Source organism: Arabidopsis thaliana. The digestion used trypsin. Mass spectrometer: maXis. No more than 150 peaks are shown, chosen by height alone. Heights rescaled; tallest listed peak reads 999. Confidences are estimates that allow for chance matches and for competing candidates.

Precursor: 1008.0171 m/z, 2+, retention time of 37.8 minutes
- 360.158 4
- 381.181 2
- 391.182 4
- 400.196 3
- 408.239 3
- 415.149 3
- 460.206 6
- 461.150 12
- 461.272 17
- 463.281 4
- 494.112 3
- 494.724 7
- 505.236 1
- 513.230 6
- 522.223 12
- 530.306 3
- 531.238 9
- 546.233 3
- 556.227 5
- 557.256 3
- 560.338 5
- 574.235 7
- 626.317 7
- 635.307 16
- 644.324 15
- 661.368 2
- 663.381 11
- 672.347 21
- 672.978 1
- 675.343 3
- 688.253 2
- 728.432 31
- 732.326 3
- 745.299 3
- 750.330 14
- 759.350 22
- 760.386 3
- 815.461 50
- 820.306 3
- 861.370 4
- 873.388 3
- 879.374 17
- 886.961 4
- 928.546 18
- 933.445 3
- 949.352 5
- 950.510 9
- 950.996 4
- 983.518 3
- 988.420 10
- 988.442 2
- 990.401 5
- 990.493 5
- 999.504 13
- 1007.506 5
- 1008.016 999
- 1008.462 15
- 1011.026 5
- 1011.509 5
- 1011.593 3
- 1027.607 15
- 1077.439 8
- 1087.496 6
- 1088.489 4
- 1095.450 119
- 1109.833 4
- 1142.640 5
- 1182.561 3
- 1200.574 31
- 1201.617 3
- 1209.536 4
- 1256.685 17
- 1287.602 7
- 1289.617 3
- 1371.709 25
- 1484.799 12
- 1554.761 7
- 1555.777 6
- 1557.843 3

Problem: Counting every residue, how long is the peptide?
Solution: Residue count: 20.

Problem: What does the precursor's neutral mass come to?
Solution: Evaluating 2 × (m/z − 1.00728) gives 2014.020 Da.

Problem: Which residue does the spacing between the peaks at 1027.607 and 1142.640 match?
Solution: The gap comes to 115.033. The residue that fits is aspartate (D), residue mass 115.027.

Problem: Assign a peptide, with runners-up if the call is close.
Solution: DKSEAIDNDVISPAVGSGIK
Confidence: firm

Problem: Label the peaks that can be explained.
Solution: 460.206: b4, 461.272: y5, 513.230: b5-H2O, 531.238: b5, 560.338: y6, 626.317: b6-H2O, 635.307: b12-H2O++, 644.324: b6, 728.432: y8, 759.350: b7, 815.461: y9, 873.388: b8, 928.546: y10, 950.510: y19++, 988.420: b9, 999.504: precursor-NH3++, 1008.016: precursor++, 1027.607: y11, 1087.496: b10, 1142.640: y12, 1182.561: b11-H2O, 1200.574: b11, 1256.685: y13, 1287.602: b12, 1371.709: y14, 1484.799: y15, 1554.761: b15, 1555.777: b15 M+1

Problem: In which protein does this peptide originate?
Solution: Kinetochore-associated protein KNL-2 homolog (KNL2, F4KCE9), residues 273 to 292 (shared; other genes: 4).

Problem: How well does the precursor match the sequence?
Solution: Calculation gives m/z 1008.0182, hence an error of -1.1 ppm.

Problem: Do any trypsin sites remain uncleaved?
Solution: 1 (after K2).

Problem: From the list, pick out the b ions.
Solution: b4, b5, b6, b7, b8, b9, b10, b11, b12 and b15.